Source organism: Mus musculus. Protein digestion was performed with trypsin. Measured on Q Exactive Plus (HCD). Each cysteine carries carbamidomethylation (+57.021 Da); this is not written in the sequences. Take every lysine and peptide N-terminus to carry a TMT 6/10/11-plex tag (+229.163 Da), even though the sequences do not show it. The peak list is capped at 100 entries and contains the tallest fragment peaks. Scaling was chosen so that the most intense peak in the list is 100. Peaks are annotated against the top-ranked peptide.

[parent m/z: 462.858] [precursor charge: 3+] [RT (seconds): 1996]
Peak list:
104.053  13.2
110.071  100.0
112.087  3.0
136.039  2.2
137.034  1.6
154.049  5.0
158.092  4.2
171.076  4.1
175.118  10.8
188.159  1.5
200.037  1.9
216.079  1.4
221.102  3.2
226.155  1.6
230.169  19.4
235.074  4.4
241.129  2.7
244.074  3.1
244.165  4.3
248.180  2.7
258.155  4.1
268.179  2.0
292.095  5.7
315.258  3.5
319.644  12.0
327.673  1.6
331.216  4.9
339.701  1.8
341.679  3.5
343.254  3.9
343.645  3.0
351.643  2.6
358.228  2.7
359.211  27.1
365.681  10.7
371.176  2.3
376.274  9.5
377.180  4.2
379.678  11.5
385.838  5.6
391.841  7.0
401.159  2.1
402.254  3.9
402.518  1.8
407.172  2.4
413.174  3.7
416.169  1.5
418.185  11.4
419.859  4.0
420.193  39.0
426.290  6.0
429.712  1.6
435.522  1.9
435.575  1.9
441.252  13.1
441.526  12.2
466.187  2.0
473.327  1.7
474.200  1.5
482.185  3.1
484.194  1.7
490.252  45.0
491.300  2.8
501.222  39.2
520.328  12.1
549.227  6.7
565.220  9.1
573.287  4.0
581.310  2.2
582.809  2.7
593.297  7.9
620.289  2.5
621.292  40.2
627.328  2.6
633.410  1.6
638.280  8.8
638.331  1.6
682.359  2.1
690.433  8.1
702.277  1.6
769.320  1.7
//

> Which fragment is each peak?
| m/z | ion |
|---|---|
| 110.071 | immonium H |
| 490.252 | b2 |
| 621.292 | b3 |
| 359.211 | b1 |
| 230.169 | cleaved tag |
| 104.053 | immonium M |
| 441.526 | parent-CH4SO^3 |
| 379.678 | b4^2 |
| 418.185 | y3-CH4SO |
| 175.118 | y1 |
| 565.220 | y4-CH4SO |
| 593.297 | a3 |
| 331.216 | a1 |
| 158.092 | y1-NH3 |
| 258.155 | y2-CH4SO |
| 482.185 | y3 |
| 112.087 | immonium R-NH3 |
| 702.277 | y5-CH4SO |

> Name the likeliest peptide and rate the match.
EMMHM(ox)CM(ox)R, probability 98%

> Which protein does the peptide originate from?
Phosphatidylinositol 4,5-bisphosphate 3-kinase catalytic subunit delta isoform (Pik3cd, O35904), residues 712 to 719 (other genes whose proteins hold it: 1).

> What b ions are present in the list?
b1, b2, b3 and b4.